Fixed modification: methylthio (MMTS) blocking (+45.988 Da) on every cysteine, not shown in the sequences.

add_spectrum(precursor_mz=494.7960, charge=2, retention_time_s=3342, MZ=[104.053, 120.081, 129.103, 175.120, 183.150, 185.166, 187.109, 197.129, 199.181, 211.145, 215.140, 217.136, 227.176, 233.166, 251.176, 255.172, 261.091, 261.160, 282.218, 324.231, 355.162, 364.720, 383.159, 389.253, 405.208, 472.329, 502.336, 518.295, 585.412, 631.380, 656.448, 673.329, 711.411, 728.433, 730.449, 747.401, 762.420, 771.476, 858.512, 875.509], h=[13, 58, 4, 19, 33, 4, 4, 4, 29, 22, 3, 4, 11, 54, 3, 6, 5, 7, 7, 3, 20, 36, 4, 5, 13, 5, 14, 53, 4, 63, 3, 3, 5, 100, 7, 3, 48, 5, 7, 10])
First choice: LLMEIITR [98%]
Modified residues: none | Bond coverage: 6 of 7 | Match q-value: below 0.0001 | Order not fixed by the main ion series: I6-T7
Explained peaks: imm(M) at 104.053, y1 at 175.120, a2 at 199.181, b2 at 227.176, y3 at 389.253, y4 at 502.336, y5 at 631.380, y6 at 762.420, y7 at 875.509

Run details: Sample from Saccharomyces cerevisiae. Sample conditions: material: mitochondria; method: Orbitrap Exploris 480, DDA positive mode. The peptides result from digestion with trypsin.